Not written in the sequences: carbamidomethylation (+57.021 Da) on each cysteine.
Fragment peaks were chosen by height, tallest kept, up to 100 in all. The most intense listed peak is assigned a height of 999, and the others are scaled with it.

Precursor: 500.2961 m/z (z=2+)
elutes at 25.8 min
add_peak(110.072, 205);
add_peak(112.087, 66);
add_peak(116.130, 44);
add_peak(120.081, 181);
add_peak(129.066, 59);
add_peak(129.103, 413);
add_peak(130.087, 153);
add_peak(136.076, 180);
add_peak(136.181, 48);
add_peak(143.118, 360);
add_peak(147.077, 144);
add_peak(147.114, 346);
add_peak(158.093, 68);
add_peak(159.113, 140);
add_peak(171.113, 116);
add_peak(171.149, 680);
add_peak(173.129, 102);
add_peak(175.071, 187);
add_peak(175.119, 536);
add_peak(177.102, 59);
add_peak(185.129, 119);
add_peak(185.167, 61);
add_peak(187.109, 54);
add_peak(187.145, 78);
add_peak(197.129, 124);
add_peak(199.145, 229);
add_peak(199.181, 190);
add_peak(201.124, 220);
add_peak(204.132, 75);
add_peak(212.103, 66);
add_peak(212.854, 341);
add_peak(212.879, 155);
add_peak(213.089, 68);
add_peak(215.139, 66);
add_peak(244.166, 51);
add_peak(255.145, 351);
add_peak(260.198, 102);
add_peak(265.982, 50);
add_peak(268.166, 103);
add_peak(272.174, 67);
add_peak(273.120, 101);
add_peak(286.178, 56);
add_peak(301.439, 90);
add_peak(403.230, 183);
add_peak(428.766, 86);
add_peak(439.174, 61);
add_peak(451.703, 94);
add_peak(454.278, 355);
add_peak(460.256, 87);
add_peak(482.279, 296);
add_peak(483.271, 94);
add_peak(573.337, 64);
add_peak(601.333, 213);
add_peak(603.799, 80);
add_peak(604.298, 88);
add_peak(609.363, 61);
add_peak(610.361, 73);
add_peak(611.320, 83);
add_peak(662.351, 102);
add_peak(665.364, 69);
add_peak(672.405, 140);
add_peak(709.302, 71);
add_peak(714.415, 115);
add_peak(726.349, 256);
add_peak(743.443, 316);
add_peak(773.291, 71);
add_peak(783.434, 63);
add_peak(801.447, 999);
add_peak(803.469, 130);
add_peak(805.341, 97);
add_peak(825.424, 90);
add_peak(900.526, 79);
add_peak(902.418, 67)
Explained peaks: 112.087: immonium R-NH3 | 158.093: y1-NH3 | 171.149: a2 | 175.119: y1 | 199.145: b2 | 268.166: b3-H2O | 286.178: b3 | 403.230: y3 | 482.279: y4-H2O | 601.333: y5 | 714.415: y6 | 783.434: y7-H2O | 801.447: y7 | 900.526: y8
Putative peptide: VVSLTPVER (confidence 0.99)
PTMs: none
Precursor error: +1.6 ppm
Share of listed intensity explained: 32%
Bonds covered: 6 of 8
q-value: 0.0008
Source protein: Utrophin isoform X1 (utrn, A0AC58INB8)
Taxon: Danio rerio

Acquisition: This sample is of Danio rerio origin. Sample conditions: material: gastrointestinal tract. Proteolysis: trypsin. Run on Q Exactive HF, fragmented with HCD.